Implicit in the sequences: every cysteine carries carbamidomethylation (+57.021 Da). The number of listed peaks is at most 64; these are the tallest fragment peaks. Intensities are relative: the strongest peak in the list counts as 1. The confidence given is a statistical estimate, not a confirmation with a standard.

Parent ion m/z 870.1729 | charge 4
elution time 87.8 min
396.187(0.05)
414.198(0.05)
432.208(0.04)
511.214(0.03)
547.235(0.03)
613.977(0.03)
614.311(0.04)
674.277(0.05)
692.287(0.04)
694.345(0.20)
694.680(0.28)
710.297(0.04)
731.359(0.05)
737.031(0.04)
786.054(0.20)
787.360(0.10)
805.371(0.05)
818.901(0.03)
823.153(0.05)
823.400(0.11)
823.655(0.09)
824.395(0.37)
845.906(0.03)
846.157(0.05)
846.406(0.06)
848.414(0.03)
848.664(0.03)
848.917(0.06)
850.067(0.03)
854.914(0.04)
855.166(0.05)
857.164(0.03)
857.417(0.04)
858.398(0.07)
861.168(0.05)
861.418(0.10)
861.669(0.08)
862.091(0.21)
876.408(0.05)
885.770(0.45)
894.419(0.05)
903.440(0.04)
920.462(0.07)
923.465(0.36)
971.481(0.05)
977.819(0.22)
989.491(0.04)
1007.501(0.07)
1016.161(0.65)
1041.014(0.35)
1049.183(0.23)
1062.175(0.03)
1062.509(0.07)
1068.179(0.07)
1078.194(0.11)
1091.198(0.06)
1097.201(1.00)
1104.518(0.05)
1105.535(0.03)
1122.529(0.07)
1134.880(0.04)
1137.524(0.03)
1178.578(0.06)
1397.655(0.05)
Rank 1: STGSVDYLALDFQPGSPSPHRKPSTSSVTSDEK
Estimated probability: 90%
Molecular formula: C149H233N41O55
Monoisotopic mass: 3476.6696 Da
Mass error: -2.0 ppm
Species: Mus musculus
Neutral mass: 3476.662 Da
Order taken from the database: P14-S16, P17-K22, P23-D31, E32-K33
Fragment matches: 414.198 b5-H2O | 432.208 b5 | 547.235 b6 | 613.977 y17^3 | 614.311 y17^3 isotope | 692.287 b7-H2O | 694.345 y20^3 | 694.680 y20^3 isotope | 710.297 b7 | 737.031 y21^3 | 786.054 y22^3 | 805.371 b8-H2O | 823.153 y31^4 | 823.400 y31^4 isotope | 823.655 y31^4 2nd isotope | 824.395 y23^3 | 848.414 y32^4 | 848.664 y32^4 isotope | 848.917 y32^4 2nd isotope | 862.091 y24^3 | 876.408 b9-H2O | 885.770 y25^3 | 894.419 b9 | 920.462 y17^2 | 923.465 y26^3 | 977.819 y27^3 | 989.491 b10-H2O | 1007.501 b10 | 1016.161 y28^3 | 1041.014 y20^2 | 1049.183 y29^3 | 1068.179 b31^3 | 1078.194 y30^3 | 1097.201 y31^3 | 1104.518 b11-H2O | 1122.529 b11 | 1137.524 y11 | 1178.578 y22^2 | 1397.655 b13

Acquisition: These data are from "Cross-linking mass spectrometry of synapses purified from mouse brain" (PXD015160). Sample organism: Mus musculus. Sample conditions: material: hippocampal synaptosomes; treatment: DSSO cross-linking. Digestion: trypsin. Instrument used: LTQ Orbitrap. Fragmentation used: CID.